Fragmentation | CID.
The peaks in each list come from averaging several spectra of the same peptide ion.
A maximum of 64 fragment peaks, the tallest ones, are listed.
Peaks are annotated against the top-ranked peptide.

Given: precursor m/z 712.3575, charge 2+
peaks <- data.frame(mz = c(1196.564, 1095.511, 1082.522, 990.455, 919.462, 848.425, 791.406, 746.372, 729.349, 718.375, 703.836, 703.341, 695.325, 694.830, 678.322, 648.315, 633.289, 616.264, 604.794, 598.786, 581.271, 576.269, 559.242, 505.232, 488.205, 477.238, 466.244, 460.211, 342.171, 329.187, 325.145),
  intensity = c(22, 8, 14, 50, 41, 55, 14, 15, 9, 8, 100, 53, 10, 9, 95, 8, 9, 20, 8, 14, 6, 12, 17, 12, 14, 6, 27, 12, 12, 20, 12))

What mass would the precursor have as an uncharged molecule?
1422.700 Da, where the mass equals 2 times (m/z − 1.00728).

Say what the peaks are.
y3	329.19
y4	466.24
y5	581.27
y6	678.32
y7	791.41
y8	848.43
y9	919.46
y10	1082.52
y11	1196.56
y11²⁺	598.79
y12²⁺	648.32
b3	342.17
b4	505.23
b5	576.27
b6	633.29
b7	746.37
b10	1095.51
b3-NH3	325.15
b4-NH3	488.21
b5-NH3	559.24
b6-NH3	616.26
b7-NH3	729.35
a4	477.24
a7	718.38
precursor-H2O²⁺	703.34
precursor-NH3²⁺	703.84

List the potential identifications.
{"QVNYAGLPDHPGR": "99%"}

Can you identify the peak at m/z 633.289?
The ion observed at m/z 633.289 is b6. It represents the first 6 residues (QVNYAG), charge 1+.

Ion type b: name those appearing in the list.
b3, b4, b5, b6, b7 and b10.

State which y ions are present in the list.
y3, y4, y5, y6, y7, y8, y9, y10, y11 and y12.